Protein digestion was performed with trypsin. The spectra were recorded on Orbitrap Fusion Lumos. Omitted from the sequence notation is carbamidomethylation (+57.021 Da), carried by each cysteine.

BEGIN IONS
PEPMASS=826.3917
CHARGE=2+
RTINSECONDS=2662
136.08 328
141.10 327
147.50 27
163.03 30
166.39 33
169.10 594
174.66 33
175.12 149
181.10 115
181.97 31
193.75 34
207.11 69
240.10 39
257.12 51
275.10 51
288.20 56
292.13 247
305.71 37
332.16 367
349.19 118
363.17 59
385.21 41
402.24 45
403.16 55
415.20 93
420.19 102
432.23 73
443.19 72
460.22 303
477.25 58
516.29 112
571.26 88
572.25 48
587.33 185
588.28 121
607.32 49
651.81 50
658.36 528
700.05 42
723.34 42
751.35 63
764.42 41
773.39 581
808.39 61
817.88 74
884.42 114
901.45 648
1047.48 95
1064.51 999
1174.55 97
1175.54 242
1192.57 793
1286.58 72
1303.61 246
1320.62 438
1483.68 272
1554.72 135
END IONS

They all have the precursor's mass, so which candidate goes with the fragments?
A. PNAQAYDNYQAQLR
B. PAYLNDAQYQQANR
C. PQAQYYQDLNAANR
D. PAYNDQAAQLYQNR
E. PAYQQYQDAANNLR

E: PAYQQYQDAANNLR. How many b and y ions does each candidate match? 3 for A, 6 for B, 8 for C, 6 for D and 18 for E.

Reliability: very strong
Peak assignments:
175.12 → y(1)
288.20 → y(2)
402.24 → y(3)
516.29 → y(4)
587.33 → y(5)
658.36 → y(6)
773.39 → y(7)
901.45 → y(8)
1064.51 → y(9)
1192.57 → y(10)
1320.62 → y(11)
1483.68 → y(12)
1554.72 → y(13)
169.10 → b(2)
332.16 → b(3)
460.22 → b(4)
588.28 → b(5)
751.35 → b(6)
385.21 → y(3)-NH3
884.42 → y(8)-NH3
1047.48 → y(9)-NH3
1174.55 → y(10)-H2O
1175.54 → y(10)-NH3
1303.61 → y(11)-NH3
651.81 → y(11)-H2O++
443.19 → b(4)-NH3
571.26 → b(5)-NH3
141.10 → a(2)
432.23 → a(4)
723.34 → a(6)
817.88 → parent-NH3++
257.12 → QQ internal
292.13 → YQ internal
363.17 → AYQ internal
420.19 → YQQ internal
136.08 → Y immonium